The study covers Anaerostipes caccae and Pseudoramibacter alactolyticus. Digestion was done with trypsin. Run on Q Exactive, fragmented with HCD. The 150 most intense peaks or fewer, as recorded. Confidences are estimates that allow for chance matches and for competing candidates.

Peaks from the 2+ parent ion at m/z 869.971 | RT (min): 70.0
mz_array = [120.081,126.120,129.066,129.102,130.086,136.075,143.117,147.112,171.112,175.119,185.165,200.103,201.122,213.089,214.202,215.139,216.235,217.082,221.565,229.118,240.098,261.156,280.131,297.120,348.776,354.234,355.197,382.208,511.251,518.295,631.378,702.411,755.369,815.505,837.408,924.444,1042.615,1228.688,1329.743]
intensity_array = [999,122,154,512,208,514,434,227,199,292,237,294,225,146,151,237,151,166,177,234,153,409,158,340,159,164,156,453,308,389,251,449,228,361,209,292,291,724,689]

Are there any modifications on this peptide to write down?
Yes, this peptide carries cyclisation to pyroglutamate on the N-terminus.

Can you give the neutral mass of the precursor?
Neutral mass: 1737.927 Da; formula: (m/z − 1.00728) × 2.

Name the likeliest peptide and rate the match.
(-17.03)-QQGITGENLLALLETR, confident

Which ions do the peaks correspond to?
175.119,y1
518.295,y4
631.378,y5
702.411,y6
815.505,y7
1228.688,y11
1329.743,y12
240.098,b2
297.120,b3
511.251,b5
924.444,b9

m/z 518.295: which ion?
m/z 518.295: y4, the last 4 residues (LETR), charge 1+.

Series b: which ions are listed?
b2, b3, b5 and b9.

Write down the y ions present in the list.
y1, y4, y5, y6, y7, y11 and y12.

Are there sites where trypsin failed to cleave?
Count: 0.